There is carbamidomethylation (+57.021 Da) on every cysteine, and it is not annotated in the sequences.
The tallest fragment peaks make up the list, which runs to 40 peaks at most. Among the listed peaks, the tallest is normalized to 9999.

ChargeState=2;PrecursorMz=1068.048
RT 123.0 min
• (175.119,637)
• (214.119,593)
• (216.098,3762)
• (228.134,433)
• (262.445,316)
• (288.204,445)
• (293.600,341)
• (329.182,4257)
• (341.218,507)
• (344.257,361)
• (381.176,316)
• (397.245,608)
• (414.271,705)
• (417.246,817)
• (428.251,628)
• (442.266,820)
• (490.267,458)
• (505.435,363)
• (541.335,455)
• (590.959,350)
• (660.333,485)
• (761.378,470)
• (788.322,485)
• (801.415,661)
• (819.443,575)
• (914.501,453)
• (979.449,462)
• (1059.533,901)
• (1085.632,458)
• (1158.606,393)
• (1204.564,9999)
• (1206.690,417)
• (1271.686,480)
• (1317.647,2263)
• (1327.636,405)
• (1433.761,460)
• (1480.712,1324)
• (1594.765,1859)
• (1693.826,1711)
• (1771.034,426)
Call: TNLIVNYLPQSMTQDELR [very strong, 99%]
Modified residues: none | Formula: C92H151N25O31S | Explained intensity: 82% | Bonds covered: 13 of 17 | Neutral mass: 2134.081 Da | Residues the ladder does not order: T1-N2, P9-Q10, S11-M12, Q14-D15
What each peak is:
175.119  y(1)
214.119  int. VN
216.098  b(2)
228.134  int. NL
288.204  y(2)
329.182  b(3)
341.218  int. NLI
414.271  a(4)
417.246  y(3)
442.266  b(4)
490.267  int. IVNY
541.335  b(5)
660.333  y(5)
761.378  y(6)
801.415  b(7)-NH3
914.501  b(8)-NH3
979.449  y(8)
1059.533  p-NH3++
1204.564  y(10)
1317.647  y(11)
1480.712  y(12)
1594.765  y(13)
1693.826  y(14)

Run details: Taxon: Dicentrarchus labrax. European seabass juveniles were fed plant-based diets with four dietary methionine levels (0.77%, 1%, 1.36% and 1.66% w/w; 1% is the reference diet) for 85 days in triplicate tanks. Liver proteomes of three fish per tank (nine per diet) were compared by label-free shotgun proteomics to assess the hepatic response to methionine supplementation. Conditions of this sample: material: liver; time: 85 days of feeding. Enzymatic digestion was performed using trypsin. The instrument was Q Exactive.